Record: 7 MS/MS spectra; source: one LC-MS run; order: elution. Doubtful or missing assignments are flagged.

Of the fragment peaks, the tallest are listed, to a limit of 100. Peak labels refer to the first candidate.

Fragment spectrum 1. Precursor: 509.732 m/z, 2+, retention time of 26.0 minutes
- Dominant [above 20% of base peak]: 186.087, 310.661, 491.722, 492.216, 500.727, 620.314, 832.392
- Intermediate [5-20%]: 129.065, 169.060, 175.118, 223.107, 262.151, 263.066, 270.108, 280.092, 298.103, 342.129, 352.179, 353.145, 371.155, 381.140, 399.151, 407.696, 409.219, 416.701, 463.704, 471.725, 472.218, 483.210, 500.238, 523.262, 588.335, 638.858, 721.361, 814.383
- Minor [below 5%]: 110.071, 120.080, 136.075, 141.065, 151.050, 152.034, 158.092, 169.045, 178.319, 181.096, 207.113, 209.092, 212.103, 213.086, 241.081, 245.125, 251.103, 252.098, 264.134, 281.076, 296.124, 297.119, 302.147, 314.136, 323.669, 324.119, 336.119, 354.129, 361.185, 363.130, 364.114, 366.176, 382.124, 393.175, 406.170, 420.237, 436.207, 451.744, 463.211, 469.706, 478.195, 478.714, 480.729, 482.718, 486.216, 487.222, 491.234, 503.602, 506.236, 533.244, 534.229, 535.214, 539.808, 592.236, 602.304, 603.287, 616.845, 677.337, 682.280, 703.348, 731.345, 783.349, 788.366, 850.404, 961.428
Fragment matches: 175.118 (y1 +R); 262.151 (y2 +S); 409.219 (y3 +F); 523.262 (y4 +N); 620.314 (y5 +P); 310.661 (y5²⁺); 721.361 (y6 +T); 361.185 (y6²⁺); 850.404 (y7 +E); 961.428 (y8 +Q(-nh3)); 169.060 (b2 +GQ(-nh3)); 298.103 (b3 +E); 399.151 (b4 +T); 158.092 (y1-NH3); 245.125 (y2-NH3); 506.236 (y4-NH3); 602.304 (y5-H2O); 603.287 (y5-NH3); 302.147 (y5-NH3²⁺); 703.348 (y6-H2O); 352.179 (y6-H2O²⁺); 832.392 (y7-H2O); 416.701 (y7-H2O²⁺); 472.218 (y8-H2O²⁺); 151.050 (b2-H2O); 152.034 (b2-NH3); 280.092 (b3-H2O); 281.076 (b3-NH3); 381.140 (b4-H2O); 382.124 (b4-NH3); 478.195 (b5-H2O); 592.236 (b6-H2O); 141.065 (a2); 270.108 (a3); 371.155 (a4); 500.727 (parent-H2O²⁺); 212.103 (int(PN)); 213.086 (int(Q(-nh3)E-CO)); 241.081 (int(Q(-nh3)E)); 324.119 (int(Q(-nh3)ET-H2O)); 342.129 (int(Q(-nh3)ET)); 120.080 (F immonium)
Candidate: GQ(-nh3)ETPNFSR
How sure: likely

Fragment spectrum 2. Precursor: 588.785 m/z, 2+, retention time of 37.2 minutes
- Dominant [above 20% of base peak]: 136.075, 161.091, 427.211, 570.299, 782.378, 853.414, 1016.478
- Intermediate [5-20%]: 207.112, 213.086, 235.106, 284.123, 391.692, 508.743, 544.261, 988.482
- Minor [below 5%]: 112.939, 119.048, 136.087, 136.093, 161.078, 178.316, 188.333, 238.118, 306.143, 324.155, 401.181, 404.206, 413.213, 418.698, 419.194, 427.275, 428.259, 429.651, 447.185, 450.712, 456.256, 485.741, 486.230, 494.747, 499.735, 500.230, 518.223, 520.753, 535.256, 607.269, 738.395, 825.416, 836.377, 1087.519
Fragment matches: 161.091 (y2 +AA); 324.155 (y3 +Y); 607.269 (y6 +PDA); 456.256 (b4); 570.299 (b5 +N); 782.378 (b7 +PD); 391.692 (b7²⁺); 853.414 (b8 +A); 427.211 (b8²⁺); 1016.478 (b9 +Y); 508.743 (b9²⁺); 1087.519 (b10 +A); 544.261 (b10²⁺); 306.143 (y3-H2O); 418.698 (b8-NH3²⁺); 499.735 (b9-H2O²⁺); 500.230 (b9-NH3²⁺); 535.256 (b10-H2O²⁺); 428.259 (a4); 825.416 (a8); 988.482 (a9); 207.112 (int(AY-CO)); 213.086 (int(PD)); 235.106 (int(AY)); 284.123 (int(PDA)); 447.185 (int(PDAY)); 518.223 (int(PDAYA)); 136.075 (Y immonium)
Candidate: DRLANPDAYAA
How sure: near certain
Backbone bonds with an ion: 6 of 10 | Specificity: one end was not made by the enzyme

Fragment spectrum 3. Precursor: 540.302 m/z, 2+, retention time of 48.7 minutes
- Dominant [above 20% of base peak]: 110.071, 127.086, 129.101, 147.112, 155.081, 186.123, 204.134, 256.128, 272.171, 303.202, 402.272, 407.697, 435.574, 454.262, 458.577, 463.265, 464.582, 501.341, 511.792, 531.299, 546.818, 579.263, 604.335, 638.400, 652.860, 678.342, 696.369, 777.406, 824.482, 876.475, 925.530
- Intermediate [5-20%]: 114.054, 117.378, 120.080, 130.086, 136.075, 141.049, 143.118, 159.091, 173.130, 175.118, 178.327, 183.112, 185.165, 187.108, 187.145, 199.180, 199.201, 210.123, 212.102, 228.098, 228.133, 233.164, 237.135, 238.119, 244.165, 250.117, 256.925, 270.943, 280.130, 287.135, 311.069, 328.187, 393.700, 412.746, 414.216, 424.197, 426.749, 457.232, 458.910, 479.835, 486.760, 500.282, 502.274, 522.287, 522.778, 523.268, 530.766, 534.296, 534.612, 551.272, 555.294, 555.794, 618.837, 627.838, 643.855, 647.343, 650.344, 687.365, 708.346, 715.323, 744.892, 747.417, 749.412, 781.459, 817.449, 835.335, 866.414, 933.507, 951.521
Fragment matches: 147.112 (y1 +K); 204.134 (y2 +G); 303.202 (y3 +V); 402.272 (y4 +V); 501.341 (y5 +V); 638.400 (y6 +H); 824.482 (y7 +W); 412.746 (y7²⁺); 925.530 (y8 +T); 463.265 (y8²⁺); 511.792 (y9²⁺ +P); 155.081 (b2 +GP); 256.128 (b3 +T); 579.263 (b5 +WH); 678.342 (b6 +V); 777.406 (b7 +V); 876.475 (b8 +V); 933.507 (b9 +G); 129.101 (y1-H2O); 130.086 (y1-NH3); 186.123 (y2-H2O); 187.108 (y2-NH3); 454.262 (y8-H2O²⁺); 238.119 (b3-H2O); 424.197 (b4-H2O); 127.086 (a2); 228.133 (a3); 551.272 (a5); 650.344 (a6); 749.412 (a7); 531.299 (parent-H2O²⁺); 237.135 (int(HV)); 522.287 (int(WHVV)); 110.071 (H immonium); 159.091 (W immonium)
Candidate: GPTWHVVVGK
How sure: near certain
Backbone bonds with an ion: 9 of 9 | Specificity: one end was not made by the enzyme

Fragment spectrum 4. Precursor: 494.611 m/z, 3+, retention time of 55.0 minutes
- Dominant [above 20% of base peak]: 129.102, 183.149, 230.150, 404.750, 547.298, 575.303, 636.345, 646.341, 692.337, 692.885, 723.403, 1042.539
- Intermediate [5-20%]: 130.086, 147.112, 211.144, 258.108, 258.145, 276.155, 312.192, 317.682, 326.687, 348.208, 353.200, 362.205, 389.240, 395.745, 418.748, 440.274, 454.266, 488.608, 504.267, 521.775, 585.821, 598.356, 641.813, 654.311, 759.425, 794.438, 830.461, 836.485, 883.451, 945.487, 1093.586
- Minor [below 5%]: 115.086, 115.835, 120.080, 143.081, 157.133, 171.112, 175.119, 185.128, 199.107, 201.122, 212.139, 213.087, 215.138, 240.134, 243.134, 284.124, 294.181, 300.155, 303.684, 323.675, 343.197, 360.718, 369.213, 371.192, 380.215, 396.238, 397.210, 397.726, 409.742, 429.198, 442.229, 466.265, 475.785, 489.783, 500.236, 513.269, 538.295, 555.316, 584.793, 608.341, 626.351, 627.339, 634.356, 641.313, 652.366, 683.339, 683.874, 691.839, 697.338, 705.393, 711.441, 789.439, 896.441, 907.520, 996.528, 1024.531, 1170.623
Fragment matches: 147.112 (y1 +K); 276.155 (y2 +E); 389.240 (y3 +I); 504.267 (y4 +D); 575.303 (y5 +A); 646.341 (y6 +A); 323.675 (y6²⁺); 759.425 (y7 +I); 380.215 (y7²⁺); 830.461 (y8 +A); 945.487 (y9 +D); 1042.539 (y10 +P); 521.775 (y10²⁺); 585.821 (y11²⁺ +K); 636.345 (y12²⁺ +T); 692.885 (y13²⁺ +I); 211.144 (b2 +PI); 312.192 (b3 +T); 652.366 (b6 +KPD); 326.687 (b6²⁺); 723.403 (b7 +A); 362.205 (b7²⁺); 836.485 (b8 +I); 418.748 (b8²⁺); 907.520 (b9 +A); 454.266 (b9²⁺); 489.783 (b10²⁺ +A); 1093.586 (b11 +D); 547.298 (b11²⁺); 129.102 (y1-H2O); 130.086 (y1-NH3); 258.145 (y2-H2O); 1024.531 (y10-H2O); 627.339 (y12-H2O²⁺); 294.181 (b3-H2O); 634.356 (b6-H2O); 317.682 (b6-H2O²⁺); 705.393 (b7-H2O); 353.200 (b7-H2O²⁺); 409.742 (b8-H2O²⁺); 538.295 (b11-H2O²⁺); 183.149 (a2); 488.608 (parent-H2O³⁺); 115.086 (int(AA-CO)); 143.081 (int(AA)); 157.133 (int(AI-CO)); 185.128 (int(AI)); 212.139 (int(TK-H2O)); 213.087 (int(PD)); 215.138 (int(IT)); 230.150 (int(TK)); 243.134 (int(IE)); 258.108 (int(AAD)); 284.124 (int(PDA)); 300.155 (int(DAI)); 371.192 (int(DAIA)); 397.210 (int(PDAI)); 429.198 (int(ADIE)); 442.229 (int(TKPD))
Candidate: PITKPDAIAADIEK
How sure: near certain
Backbone bonds with an ion: 13 of 13 | Specificity: one end was not made by the enzyme

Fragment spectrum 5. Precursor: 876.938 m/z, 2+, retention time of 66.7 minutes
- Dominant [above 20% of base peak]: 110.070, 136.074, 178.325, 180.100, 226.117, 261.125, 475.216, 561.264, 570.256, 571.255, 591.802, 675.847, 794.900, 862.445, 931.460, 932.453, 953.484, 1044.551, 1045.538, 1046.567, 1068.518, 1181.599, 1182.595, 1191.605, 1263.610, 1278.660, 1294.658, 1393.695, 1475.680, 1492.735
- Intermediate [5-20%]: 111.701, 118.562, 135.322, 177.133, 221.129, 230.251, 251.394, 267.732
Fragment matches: 953.484 (y8); 1068.518 (y9 +D); 1181.599 (y10 +I); 1278.660 (y11 +P); 1393.695 (y12 +D); 1492.735 (y13 +V); 261.125 (b2 +LM(ox)); 475.216 (b4 +VD); 1475.680 (b13-H2O); 136.074 (Y immonium); 1182.595 (y10 iso1)
Candidate: LM(ox)VDPIDEYATTQLK
How sure: very likely
Backbone bonds with an ion: 6 of 14 | Specificity: one end was not made by the enzyme

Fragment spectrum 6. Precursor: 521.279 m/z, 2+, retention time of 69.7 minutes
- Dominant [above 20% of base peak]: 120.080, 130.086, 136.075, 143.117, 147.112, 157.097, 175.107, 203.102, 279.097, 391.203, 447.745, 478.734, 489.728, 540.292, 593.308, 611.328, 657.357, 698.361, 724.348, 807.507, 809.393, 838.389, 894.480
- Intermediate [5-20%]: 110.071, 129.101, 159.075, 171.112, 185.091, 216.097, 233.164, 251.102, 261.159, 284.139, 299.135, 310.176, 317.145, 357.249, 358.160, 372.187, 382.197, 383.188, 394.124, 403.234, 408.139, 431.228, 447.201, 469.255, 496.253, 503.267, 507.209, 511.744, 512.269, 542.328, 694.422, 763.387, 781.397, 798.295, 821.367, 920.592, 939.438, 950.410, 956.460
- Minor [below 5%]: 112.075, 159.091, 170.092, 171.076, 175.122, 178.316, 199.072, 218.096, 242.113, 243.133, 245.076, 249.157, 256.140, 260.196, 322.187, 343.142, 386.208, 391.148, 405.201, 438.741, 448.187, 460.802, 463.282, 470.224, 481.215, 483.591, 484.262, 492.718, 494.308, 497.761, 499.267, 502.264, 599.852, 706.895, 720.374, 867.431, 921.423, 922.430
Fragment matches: 322.187 (y2 +FR); 469.255 (y3 +F); 540.292 (y4 +A); 611.328 (y5 +A); 698.361 (y6 +S); 781.397 (y7 +T(-h2o)); 391.203 (y7²⁺); 894.480 (y8 +L); 447.745 (y8²⁺); 261.159 (b2 +FL); 431.228 (b4 +T(-h2o)S); 502.264 (b5 +A); 720.374 (b7 +AF); 867.431 (b8 +F); 763.387 (y7-H2O); 382.197 (y7-H2O²⁺); 438.741 (y8-H2O²⁺); 233.164 (a2); 403.234 (a4); 512.269 (parent-H2O²⁺); 242.113 (int(T(-h2o)SA)); 120.080 (F immonium)
Candidate: FLT(-h2o)SAAFFR
How sure: very likely
Backbone bonds with an ion: 8 of 8

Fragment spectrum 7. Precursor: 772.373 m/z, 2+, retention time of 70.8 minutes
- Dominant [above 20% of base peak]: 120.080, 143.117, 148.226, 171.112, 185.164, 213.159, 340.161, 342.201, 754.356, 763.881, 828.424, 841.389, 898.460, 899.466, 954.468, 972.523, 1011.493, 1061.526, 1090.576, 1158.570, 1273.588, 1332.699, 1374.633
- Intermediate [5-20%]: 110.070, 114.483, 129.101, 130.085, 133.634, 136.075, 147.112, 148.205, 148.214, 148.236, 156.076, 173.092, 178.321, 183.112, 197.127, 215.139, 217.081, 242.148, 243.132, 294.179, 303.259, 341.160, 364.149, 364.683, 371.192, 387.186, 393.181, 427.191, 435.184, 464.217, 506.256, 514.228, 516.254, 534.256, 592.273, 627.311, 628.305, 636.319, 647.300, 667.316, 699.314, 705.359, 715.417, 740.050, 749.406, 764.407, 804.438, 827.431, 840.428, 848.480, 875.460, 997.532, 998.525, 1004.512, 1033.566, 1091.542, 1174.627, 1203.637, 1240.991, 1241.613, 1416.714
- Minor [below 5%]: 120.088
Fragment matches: 156.076 (y1 +H); 340.161 (y3 +PS); 427.191 (y4 +S); 514.228 (y5 +S); 627.311 (y6 +L); 827.431 (y8 +SL); 898.460 (y9 +A); 997.532 (y10 +V); 173.092 (b2 +AT); 699.314 (b7-H2O); 110.070 (H immonium)
Candidate: ATMDQVASLLSSPSH
How sure: very likely
Backbone bonds with an ion: 9 of 14 | Specificity: one end was not made by the enzyme

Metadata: Organisms in this study: Yarrowia lipolytica and Rhodotorula toruloides. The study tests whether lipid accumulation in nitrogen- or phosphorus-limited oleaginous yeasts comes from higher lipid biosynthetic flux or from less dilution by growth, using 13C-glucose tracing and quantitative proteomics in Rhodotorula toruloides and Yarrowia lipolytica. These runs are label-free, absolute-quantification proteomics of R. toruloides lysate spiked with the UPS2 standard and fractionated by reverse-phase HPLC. Sample conditions: strain: IFO0880; material: cells; method: label-free data-dependent acquisition, Orbitrap Fusion Lumos. Proteolysis was carried out with trypsin. Acquired with HCD fragmentation.